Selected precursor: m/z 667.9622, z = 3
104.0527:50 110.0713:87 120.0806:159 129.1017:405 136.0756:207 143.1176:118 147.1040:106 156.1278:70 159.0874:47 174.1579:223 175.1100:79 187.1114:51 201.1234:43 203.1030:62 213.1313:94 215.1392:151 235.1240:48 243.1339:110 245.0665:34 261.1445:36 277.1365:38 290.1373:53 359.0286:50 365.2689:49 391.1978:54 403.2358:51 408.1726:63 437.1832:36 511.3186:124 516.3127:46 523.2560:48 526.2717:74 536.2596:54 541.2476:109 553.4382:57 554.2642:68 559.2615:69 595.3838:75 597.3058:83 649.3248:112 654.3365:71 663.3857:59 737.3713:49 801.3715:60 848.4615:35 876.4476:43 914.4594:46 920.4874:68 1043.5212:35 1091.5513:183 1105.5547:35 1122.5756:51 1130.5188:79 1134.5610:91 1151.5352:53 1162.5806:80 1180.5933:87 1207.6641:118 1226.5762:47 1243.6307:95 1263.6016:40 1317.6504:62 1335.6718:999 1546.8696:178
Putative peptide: VAMDEYYSELM[+15.9949]LGGHN[+0.9840]R
Confidence in the match: 65%
Neutral mass: 2000.865 Da
Labelled peaks: [(136.0756, "Imm-Y"), (143.1176, "a(2)"), (541.2476, "y(5)"), (110.0713, "Imm-H"), (1130.5188, "y(10)"), (654.3365, "y(6)"), (801.3715, "y(7)"), (104.0527, "Imm-M"), (737.3713, "y(7)-CH4SO"), (914.4594, "y(8)")]

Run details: The digest was prepared with trypsin.